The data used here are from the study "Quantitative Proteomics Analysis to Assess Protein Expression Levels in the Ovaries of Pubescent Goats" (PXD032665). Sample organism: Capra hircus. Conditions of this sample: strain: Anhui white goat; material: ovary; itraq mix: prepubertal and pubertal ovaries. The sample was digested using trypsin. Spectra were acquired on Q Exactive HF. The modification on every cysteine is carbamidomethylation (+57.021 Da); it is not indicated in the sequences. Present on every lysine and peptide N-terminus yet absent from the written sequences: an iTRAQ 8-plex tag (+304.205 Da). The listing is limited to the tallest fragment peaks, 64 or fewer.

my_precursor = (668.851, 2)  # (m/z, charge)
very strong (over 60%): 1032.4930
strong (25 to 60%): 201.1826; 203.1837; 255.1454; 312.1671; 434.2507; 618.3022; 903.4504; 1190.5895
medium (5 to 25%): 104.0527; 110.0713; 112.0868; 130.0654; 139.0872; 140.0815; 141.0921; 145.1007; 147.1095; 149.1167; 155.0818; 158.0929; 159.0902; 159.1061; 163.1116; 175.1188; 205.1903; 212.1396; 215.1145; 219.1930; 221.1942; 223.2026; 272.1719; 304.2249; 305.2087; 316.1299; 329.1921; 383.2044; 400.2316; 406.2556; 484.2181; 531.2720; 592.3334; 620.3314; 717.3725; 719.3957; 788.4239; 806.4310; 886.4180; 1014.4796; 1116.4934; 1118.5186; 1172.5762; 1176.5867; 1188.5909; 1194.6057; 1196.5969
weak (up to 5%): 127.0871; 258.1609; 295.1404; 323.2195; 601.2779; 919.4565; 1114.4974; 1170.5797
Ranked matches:
#1 EWVSMAGPR [0.99]
Modified residues: only the fixed ones | Monoisotopic mass: 1335.6912 Da | Matched intensity: 49% | Backbone bonds with an ion: 8 of 8 | Taxon: Capra hircus | Stretches of unproven order: none
Fragment ions:
175.1188,y1
272.1719,y2
329.1921,y3
400.2316,y4
531.2720,y5
618.3022,y6
717.3725,y7
903.4504,y8
434.2507,b1
620.3314,b2
719.3957,b3
806.4310,b4
158.0929,y1-NH3
255.1454,y2-NH3
312.1671,y3-NH3
383.2044,y4-NH3
601.2779,y6-NH3
886.4180,y8-NH3
788.4239,b4-H2O
919.4565,b5-H2O
406.2556,a1
592.3334,a2
127.0871,int. GP-CO
155.0818,int. GP
104.0527,Imm-M
112.0868,Imm-R-NH3
159.0902,Imm-W